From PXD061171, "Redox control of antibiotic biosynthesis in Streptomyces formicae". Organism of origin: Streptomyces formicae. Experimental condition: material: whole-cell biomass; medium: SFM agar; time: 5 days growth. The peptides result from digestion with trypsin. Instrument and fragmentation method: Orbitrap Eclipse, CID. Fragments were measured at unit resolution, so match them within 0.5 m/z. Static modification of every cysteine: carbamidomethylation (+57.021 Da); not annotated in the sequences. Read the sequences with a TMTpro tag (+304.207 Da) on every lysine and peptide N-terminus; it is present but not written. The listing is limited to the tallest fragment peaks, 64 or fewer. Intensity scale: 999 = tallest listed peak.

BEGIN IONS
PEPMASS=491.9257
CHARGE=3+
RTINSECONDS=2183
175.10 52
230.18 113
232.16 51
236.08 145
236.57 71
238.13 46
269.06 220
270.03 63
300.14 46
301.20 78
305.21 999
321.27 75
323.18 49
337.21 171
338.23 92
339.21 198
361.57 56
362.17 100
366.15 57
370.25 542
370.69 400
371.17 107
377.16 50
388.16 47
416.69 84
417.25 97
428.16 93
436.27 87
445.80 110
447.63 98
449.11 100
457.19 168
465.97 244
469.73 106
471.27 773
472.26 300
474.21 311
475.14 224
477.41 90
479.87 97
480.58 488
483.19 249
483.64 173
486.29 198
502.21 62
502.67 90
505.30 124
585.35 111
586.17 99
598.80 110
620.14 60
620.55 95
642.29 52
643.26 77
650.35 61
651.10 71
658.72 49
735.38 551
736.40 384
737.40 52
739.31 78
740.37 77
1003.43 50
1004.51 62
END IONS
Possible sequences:
* TVDDPGNPQAR	0.99
Chemical formula: C55[13C]7H101N17[15N]2O22
Precursor error: +0.6 ppm
Share of listed intensity explained: 35%
Bonds covered: 7 of 10
Protein: DUF4232 domain-containing protein (KY5_5273c, A0A291QF04)
Protein positions: 111-121
Organism: Streptomyces formicae
Labelled peaks: 471.27 -> y(4) | 735.38 -> b(4) | 370.25 -> y(7)++ | 472.26 -> y(4) 13C | 486.29 -> p-H2O+++ | 236.08 -> y(4)++ | 505.30 -> b(2) | 585.35 -> y(5) | 620.55 -> b(3) | 428.16 -> y(8)++ | 502.67 -> b(7)++ | 477.41 -> a(2) | 436.27 -> b(6)-H2O++ | 416.69 -> b(5)++ | 739.31 -> y(7) | 650.35 -> b(10)++ | 175.10 -> y(1) | 642.29 -> y(6) | 1003.43 -> b(7)